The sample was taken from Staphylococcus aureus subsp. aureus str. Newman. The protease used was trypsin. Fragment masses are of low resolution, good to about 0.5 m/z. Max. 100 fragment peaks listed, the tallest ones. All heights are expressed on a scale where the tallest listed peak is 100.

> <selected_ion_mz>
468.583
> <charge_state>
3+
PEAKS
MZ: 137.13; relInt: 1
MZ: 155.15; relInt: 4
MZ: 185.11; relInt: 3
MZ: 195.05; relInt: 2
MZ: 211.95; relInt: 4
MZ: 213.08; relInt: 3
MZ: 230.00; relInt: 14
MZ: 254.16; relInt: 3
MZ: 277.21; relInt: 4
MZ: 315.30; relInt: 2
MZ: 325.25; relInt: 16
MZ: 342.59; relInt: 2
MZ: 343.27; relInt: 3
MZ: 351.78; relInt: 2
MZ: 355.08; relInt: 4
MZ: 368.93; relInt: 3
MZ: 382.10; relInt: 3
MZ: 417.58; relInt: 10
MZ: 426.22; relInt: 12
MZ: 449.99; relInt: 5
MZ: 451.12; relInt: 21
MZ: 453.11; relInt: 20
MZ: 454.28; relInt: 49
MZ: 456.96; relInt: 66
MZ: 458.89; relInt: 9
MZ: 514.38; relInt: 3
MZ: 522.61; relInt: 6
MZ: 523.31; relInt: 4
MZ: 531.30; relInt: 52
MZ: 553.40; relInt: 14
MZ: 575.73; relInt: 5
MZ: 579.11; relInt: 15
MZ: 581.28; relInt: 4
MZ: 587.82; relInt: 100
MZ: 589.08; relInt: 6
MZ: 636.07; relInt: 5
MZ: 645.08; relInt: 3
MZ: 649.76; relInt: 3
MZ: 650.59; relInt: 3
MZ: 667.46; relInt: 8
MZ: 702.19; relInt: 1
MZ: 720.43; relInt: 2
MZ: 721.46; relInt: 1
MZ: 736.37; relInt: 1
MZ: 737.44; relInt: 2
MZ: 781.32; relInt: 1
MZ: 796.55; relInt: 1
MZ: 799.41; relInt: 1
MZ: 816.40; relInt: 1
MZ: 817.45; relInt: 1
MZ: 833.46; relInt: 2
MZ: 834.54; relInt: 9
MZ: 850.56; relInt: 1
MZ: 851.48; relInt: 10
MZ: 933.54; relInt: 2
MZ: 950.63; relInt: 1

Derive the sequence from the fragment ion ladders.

Since the precursor at m/z 468.583 has charge 3+, its neutral mass is 1402.727 Da.

With water plus a proton (19.018) as the starting point, the y ladder from the C-terminus reads:
y(n) 155.15: +136.13 = an unassigned stretch
y(n) 254.16: +99.01 = V
y(n) 325.25: +71.09 = A
y(n) 454.28: +129.03 = E
y(n) 553.40: +99.12 = V
y(n) 667.46: +114.06 = N
y(n) 796.55: +129.09 = E
MH+ minus the last y ion: 607.18 = an unassigned stretch

b series, N-terminal residue first, counted from a proton (1.007):
b2 230.00: +228.99 = perhaps D + N, or K/Q + T (order unknown)
b3 343.27: +113.27 = L/I
b(n) 737.44: +394.17 = an unassigned stretch
b(n) 851.48: +114.04 = N

Between the cleavages of b 343.27 and y 796.55, by the precursor mass: 264.92 = perhaps H + K/Q (order unknown)

What the steps support is [gap 228.99]L[gap 264.92]ENVEAV[gap 136.13]; they leave the rest open. Each L may be isoleucine.

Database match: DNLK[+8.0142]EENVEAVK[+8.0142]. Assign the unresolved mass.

228.99 = DN (calculated 229.070)
264.92 = K[+8.0142]E (calculated 265.152)
136.13 = K[+8.0142] (calculated 136.109)
Total: 1402.727 Da calculated, 1402.727 Da from the precursor.

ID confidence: firm
Labelled peaks: y1 (155.15), y2 (254.16), y3 (325.25), y4 (454.28), y5 (553.40), y5++ (277.21), y6 (667.46), y7 (796.55), y9++ (531.30), y10++ (587.82), y11++ (645.08), b2 (230.00), b3 (343.27), b6 (737.44), b7 (851.48), b7++ (426.22), b10++ (575.73), y10-H2O++ (579.11), y11-H2O++ (636.07), b7-H2O (833.46)